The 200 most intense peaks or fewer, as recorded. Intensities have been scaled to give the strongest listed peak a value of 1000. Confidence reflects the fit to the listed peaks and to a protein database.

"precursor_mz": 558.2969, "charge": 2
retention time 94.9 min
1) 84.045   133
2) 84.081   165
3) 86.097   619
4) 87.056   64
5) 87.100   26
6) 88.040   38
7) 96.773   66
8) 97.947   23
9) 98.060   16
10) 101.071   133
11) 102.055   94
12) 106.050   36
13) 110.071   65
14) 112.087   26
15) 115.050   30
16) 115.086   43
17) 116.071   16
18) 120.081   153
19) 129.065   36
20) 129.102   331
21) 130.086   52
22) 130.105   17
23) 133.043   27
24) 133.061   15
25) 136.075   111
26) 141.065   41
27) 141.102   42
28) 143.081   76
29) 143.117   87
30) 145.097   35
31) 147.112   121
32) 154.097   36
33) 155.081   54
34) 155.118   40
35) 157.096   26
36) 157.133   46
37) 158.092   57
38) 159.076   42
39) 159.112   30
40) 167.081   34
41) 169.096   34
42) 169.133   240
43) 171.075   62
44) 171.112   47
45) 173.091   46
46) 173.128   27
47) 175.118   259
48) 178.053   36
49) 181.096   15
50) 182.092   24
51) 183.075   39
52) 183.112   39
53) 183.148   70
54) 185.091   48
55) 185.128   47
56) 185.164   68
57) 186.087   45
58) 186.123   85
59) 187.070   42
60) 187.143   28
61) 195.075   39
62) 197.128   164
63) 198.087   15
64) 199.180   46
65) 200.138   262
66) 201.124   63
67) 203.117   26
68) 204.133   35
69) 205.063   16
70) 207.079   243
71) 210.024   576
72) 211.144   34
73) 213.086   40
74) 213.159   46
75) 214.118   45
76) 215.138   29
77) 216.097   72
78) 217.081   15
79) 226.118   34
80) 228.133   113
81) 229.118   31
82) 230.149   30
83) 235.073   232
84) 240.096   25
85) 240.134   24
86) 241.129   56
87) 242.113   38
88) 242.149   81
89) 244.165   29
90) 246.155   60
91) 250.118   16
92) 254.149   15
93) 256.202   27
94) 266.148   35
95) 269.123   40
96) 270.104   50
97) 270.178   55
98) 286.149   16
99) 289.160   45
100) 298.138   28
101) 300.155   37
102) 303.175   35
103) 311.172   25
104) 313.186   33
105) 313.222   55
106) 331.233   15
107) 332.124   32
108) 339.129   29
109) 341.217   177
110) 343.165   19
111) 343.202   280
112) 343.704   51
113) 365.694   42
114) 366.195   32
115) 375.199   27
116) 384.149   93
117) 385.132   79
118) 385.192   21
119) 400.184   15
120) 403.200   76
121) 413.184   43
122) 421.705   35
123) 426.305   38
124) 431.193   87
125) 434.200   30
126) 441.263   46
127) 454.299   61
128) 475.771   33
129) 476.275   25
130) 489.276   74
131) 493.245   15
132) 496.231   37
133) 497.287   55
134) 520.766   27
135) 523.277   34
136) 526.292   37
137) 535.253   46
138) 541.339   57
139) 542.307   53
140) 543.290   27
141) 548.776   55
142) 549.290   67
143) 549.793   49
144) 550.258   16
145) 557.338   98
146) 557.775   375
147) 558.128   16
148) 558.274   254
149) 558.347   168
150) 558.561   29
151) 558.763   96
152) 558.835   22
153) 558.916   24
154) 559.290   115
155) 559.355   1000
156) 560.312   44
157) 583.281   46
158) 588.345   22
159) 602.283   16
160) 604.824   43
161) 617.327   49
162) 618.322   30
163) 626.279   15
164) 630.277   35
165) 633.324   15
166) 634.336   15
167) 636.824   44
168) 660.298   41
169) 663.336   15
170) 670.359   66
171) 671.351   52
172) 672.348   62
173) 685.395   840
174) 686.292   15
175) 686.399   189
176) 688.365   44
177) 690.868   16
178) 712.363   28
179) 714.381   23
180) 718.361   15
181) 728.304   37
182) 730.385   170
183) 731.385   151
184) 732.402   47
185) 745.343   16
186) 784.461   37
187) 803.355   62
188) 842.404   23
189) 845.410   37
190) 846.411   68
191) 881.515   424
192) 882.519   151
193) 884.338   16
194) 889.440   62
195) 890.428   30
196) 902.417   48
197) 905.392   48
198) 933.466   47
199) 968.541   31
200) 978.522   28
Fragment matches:
m/z 175.118: y1
m/z 303.175: y2
m/z 489.276: y4
m/z 588.345: y5
m/z 685.395: y6
m/z 343.202: y6++
m/z 784.461: y7
m/z 881.515: y8
m/z 441.263: y8++
m/z 968.541: y9
m/z 235.073: b2
m/z 332.124: b3
m/z 431.193: b4
m/z 158.092: y1-NH3
m/z 286.149: y2-NH3
m/z 475.771: y9-H2O++
m/z 171.075: b2-CH4SO
m/z 413.184: b4-H2O
m/z 207.079: a2
m/z 403.200: a4
m/z 526.292: precursor-CH4SO++
m/z 549.290: precursor-H2O++
m/z 84.045: Imm-Q-NH3
m/z 101.071: Imm-Q
m/z 112.087: Imm-R-NH3
m/z 343.704: y6++ 13C
m/z 476.275: y9-H2O++ 13C
m/z 549.793: precursor-H2O++ 13C
m/z 686.399: y6 13C
m/z 882.519: y8 13C
Possible identities: {"M(ox)SPVPVSVQR": "90%"}
Elemental formula: C47H82N14O15S | Intensity explained: 25% | Backbone bonds with an ion: 8 of 9 | Stretches of unproven order: S7-V8

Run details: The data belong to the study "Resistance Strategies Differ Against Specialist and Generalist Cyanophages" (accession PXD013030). The sample: organism: Synechococcus; treatment: cyanophage infection. The proteins were cleaved with trypsin. Note that the data were acquired on Q Exactive with HCD fragmentation.